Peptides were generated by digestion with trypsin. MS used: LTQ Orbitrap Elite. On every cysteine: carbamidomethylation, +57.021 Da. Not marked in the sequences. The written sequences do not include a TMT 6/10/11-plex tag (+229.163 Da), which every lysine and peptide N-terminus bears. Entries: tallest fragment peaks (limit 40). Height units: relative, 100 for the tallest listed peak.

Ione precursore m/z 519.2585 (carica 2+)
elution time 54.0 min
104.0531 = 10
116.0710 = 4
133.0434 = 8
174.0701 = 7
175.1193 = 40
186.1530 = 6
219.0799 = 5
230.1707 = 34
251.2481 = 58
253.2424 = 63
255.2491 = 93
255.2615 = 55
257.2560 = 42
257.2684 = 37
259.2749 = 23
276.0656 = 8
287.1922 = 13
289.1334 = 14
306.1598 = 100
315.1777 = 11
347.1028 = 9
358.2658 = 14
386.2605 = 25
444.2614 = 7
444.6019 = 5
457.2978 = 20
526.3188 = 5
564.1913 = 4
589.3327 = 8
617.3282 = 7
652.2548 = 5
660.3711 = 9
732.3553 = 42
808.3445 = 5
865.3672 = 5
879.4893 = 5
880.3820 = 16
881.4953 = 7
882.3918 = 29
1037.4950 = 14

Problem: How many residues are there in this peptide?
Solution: It contains 7 residues.

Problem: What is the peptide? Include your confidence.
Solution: GVACDMR [0.99]

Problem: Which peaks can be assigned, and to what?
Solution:
175.1193 → y(1)
306.1598 → y(2)
652.2548 → y(5)
287.1922 → b(1)
386.2605 → b(2)
457.2978 → b(3)
617.3282 → b(4)
732.3553 → b(5)
289.1334 → y(2)-NH3
564.1913 → y(4)-NH3
358.2658 → a(2)
589.3327 → a(4)
347.1028 → internal ACD
104.0531 → immonium M
133.0434 → immonium C(cam)
230.1707 → tag ion

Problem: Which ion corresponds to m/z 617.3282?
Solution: The ion b(4) accounts for m/z 617.3282: the first 4 residues (GVAC), charge 1+.

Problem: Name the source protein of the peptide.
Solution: Kynureninase (KYNU, A0A3Q2EKS6), residues 422 to 428.

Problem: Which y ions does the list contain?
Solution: y1, y2 and y5.